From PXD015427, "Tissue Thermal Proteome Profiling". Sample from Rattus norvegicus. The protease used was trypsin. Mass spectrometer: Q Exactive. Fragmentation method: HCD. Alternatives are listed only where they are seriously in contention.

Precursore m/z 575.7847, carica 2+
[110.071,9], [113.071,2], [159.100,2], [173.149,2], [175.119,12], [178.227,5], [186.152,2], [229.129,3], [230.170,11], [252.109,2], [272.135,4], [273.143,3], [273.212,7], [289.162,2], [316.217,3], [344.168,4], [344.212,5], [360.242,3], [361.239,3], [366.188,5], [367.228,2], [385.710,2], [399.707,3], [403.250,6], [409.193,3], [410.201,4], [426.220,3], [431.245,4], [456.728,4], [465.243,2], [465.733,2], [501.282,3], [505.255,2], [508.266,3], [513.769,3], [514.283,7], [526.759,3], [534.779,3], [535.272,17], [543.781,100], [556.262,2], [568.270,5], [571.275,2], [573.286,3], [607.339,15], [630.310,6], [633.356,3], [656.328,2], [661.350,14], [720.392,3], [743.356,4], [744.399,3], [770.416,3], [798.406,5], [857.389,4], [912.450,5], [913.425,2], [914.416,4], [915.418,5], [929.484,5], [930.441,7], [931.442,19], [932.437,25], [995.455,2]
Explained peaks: 175.119 (y1) | 289.162 (y2) | 426.220 (y3) | 573.286 (y4) | 344.212 (b1) | 431.245 (b2) | 272.135 (y2-NH3) | 409.193 (y3-NH3) | 556.262 (y4-NH3) | 656.328 (y5-CH4SO) | 743.356 (y6-CH4SO) | 514.283 (b3-CH4SO) | 661.350 (b4-CH4SO) | 798.406 (b5-CH4SO) | 912.450 (b6-CH4SO) | 316.217 (a1) | 403.250 (a2) | 543.781 (precursor-CH4SO++) | 110.071 (immonium H) | 230.170 (intact tag)
Putative peptide: [+229.1629]-NSM[+15.9949]FHNR, good
Formula: C45[13C]4H76N15[15N]O14S; Bonds covered: 6 of 6; Measured neutral mass: 1149.555 Da; Order not fixed by the main ion series: none